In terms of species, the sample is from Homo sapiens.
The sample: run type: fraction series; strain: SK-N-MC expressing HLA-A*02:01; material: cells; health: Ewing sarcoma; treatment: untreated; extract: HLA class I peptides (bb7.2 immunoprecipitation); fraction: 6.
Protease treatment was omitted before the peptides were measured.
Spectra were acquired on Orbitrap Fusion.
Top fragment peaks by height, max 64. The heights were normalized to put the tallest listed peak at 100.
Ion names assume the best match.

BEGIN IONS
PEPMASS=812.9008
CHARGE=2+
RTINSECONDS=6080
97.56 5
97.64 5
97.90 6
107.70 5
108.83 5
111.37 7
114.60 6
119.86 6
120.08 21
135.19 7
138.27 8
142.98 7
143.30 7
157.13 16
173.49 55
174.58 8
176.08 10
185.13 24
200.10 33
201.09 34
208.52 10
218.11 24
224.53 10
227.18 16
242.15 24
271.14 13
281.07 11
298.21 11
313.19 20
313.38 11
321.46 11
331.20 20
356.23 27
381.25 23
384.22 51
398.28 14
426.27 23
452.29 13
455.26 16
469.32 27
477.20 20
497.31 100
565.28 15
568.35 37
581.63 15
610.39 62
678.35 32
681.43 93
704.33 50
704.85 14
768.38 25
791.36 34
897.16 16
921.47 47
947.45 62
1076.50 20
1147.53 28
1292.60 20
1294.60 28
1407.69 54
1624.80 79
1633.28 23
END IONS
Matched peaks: 218.11 [y2+ +QA] | 331.20 [y3+ +L] | 678.35 [y6+ +EAF] | 921.47 [y9+ +SGV] | 477.20 [b4+] | 704.33 [b6+ +QV] | 791.36 [b7+ +S] | 947.45 [b9+ +GV] | 1076.50 [b10+ +E] | 1147.53 [b11+ +A] | 1294.60 [b12+ +F] | 1407.69 [b13+ +L] | 200.10 [y2-H2O+] | 201.09 [y2-NH3+] | 313.19 [y3-H2O+] | 1624.80 [precursor+] | 120.08 [imm F]
Shortlist: {"SLM(+15.99)EQVSGVEAFLQA": "99%"}
Molecular formula: C70H113N17O25S; Explained intensity: 40%; Backbone bonds with an ion: 8 of 14; Protein match: Insulin receptor substrate 2 (IRS2, Q9Y4H2); Location: 1109-1123; Taxon: Homo sapiens